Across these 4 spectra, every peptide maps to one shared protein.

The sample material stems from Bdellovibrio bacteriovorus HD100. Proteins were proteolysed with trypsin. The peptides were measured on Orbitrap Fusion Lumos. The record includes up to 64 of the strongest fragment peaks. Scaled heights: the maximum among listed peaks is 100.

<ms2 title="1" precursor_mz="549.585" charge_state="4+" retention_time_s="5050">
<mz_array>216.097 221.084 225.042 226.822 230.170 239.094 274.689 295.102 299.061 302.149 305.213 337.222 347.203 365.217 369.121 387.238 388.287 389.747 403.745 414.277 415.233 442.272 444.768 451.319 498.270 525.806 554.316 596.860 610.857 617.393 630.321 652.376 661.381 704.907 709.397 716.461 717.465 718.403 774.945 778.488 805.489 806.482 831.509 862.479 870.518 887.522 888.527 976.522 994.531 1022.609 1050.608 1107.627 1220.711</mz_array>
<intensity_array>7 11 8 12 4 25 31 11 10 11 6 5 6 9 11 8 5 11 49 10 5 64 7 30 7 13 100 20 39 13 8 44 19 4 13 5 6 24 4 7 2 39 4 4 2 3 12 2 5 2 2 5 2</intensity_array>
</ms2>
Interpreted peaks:
mz,ion
451.319,y1
274.689,y2^2
442.272,b1
347.203,b4^2
806.482,b5
403.745,b5^2
1050.608,b7
525.806,b7^2
1107.627,b8
554.316,b8^2
1220.711,b9
610.857,b9^2
661.381,b10^2
718.403,b11^2
774.945,b12^2
652.376,b10-18^2
709.397,b11-18^2
414.277,a1
778.488,a5
1022.609,a7
216.097,internal TN
302.149,internal PFG
365.217,internal PPGI
415.233,internal GIPF
630.321,internal PFGITN
305.213,cleaved tag
Top candidate: (tmtpro)-HPPGIPFGITNLVPK(tmtpro)
Match probability: 0.99
Could also be: n/a

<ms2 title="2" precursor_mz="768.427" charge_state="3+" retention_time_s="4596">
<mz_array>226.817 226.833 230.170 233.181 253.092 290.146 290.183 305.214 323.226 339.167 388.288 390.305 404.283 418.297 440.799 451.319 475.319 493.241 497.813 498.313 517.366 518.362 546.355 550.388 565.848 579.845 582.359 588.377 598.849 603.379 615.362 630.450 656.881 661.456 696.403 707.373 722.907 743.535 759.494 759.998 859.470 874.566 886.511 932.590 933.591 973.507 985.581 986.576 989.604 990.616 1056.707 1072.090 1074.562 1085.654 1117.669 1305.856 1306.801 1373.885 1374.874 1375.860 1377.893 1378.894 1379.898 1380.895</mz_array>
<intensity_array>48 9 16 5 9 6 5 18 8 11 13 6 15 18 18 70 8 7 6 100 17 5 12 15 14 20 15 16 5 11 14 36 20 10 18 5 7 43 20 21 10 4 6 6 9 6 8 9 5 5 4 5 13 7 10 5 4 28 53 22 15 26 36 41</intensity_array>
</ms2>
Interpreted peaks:
mz,ion
451.319,y1
582.359,y2
696.403,y3
859.470,y4
973.507,y5
1074.562,y6
404.283,b1
517.366,b2
630.450,b3
743.535,b4
440.799,b5^2
498.313,b6^2
579.845,b7^2
615.362,b8^2
722.907,b10^2
656.881,b9-18^2
305.214,cleaved tag
Top candidate: (tmtpro)-VLLLHDYATNYNMK(tmtpro)
Match probability: 0.99
Could also be: n/a
Another precursor seems to contribute: (tmtpro)-IGAGPWVVK(tmtpro) (2+), giving b2 475.319, b3 546.355, y2 550.388, b4 603.379, b6 886.511, y5 932.590, b7 985.581, y6 989.604, y8 1117.669

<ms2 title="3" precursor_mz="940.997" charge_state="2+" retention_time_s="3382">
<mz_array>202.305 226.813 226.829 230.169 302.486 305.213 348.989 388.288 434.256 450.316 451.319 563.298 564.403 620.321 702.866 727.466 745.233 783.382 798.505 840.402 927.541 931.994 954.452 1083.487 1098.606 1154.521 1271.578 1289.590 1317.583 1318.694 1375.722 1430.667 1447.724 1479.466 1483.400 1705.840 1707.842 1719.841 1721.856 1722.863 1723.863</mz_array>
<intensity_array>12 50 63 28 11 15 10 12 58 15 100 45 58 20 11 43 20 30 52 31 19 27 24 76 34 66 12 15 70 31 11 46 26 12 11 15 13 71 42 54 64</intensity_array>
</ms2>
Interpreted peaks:
mz,ion
451.319,y1
564.403,y2
727.466,y3
798.505,y4
927.541,y5
1098.606,y7
1318.694,y9
1447.724,y10
434.256,b1
563.298,b2
620.321,b3
783.382,b4
840.402,b5
954.452,b6
1083.487,b7
1154.521,b8
1317.583,b9
1430.667,b10
1289.590,a9
931.994,precursor-18^2
305.213,cleaved tag
Top candidate: (tmtpro)-EEGYGNEAYLK(tmtpro)
Match probability: 0.99
Could also be: n/a

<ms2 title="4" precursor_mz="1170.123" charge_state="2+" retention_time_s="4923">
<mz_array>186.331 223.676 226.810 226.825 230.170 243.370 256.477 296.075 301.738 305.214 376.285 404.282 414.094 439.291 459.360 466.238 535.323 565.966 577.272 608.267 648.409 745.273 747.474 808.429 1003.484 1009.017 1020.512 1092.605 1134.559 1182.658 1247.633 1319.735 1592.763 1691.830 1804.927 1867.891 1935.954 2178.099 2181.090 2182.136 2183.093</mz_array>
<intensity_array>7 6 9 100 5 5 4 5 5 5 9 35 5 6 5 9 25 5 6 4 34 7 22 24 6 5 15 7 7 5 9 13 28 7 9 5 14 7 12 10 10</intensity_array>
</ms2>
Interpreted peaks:
mz,ion
466.238,y4
808.429,y7
1020.512,y9
1134.559,y10
1247.633,y11
1592.763,y15
1691.830,y16
1804.927,y17
1935.954,y18
404.282,b1
535.323,b2
648.409,b3
747.474,b4
1092.605,b8
1319.735,b10
577.272,y5-17
1003.484,y9-17
376.285,a1
305.214,cleaved tag
Top candidate: (tmtpro)-VMLVGSSNLNPDTLQGSFR
Match probability: 0.99
Could also be: n/a

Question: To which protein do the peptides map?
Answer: PLD phosphodiesterase domain-containing protein (Bd3603, Q6MHE6).

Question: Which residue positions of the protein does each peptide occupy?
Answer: VLLLHDYATNYNMK (284-297), HPPGIPFGITNLVPK (331-345), EEGYGNEAYLK (437-447), VMLVGSSNLNPDTLQGSFR (594-612).

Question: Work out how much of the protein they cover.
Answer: Coverage by residue: 59 of 684 (9%).